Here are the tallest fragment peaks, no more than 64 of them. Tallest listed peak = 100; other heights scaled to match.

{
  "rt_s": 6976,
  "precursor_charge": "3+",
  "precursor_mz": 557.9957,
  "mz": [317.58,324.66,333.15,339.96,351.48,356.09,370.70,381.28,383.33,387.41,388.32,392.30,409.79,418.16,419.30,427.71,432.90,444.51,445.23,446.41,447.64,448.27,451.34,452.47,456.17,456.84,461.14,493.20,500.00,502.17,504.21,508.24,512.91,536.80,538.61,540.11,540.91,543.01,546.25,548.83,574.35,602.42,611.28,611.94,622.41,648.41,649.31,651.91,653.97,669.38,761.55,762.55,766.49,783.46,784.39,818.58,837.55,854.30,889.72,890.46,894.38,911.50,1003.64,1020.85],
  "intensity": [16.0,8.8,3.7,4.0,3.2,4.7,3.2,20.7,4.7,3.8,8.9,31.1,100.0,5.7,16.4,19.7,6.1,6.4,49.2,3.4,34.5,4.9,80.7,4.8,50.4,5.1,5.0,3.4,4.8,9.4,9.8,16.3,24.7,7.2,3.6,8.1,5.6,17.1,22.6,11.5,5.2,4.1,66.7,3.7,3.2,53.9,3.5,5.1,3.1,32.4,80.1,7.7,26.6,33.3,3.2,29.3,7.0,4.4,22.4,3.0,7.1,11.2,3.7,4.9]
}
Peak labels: b4++ = 381.28, y3++ = 392.30, b5++ = 409.79, y4++ = 427.71, b6++ = 445.23, y1 = 451.34, y1 isotope = 452.47, y5++ = 456.17, b7++ = 502.17, y6++ = 512.91, b8++ = 611.28, b3 = 648.41, b3 isotope = 649.31, y2 = 669.38, b4 = 761.55, b4 isotope = 762.55, y3-NH3 = 766.49, y3 = 783.46, y3 isotope = 784.39, b5 = 818.58, y5 = 911.50, b7 = 1003.64
Shortlist:
1) [+304.2071]-IMVLGANW[+31.9898]K[+304.2071], highly likely, 90%
Elemental formula: C64[13C]14H128N14[15N]4O19S | Precursor error: -1.3 ppm | Backbone bonds with an ion: 6 of 8 | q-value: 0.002 | Source protein: SEC14-like protein 2 (SEC14L2, O76054) | Species: Homo sapiens | Precursor neutral mass: 1670.965 Da

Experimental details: The sample is from Homo sapiens. Conditions of this sample: strain: HEK293T; material: cell lysate, soluble fraction after heating; treatment: thermal gradient 42-62 °C (PISA); fraction: 2. The protease here was trypsin. Instrument: Orbitrap Eclipse; fragmentation: CID. Fragment m/z values are accurate only to about 0.5.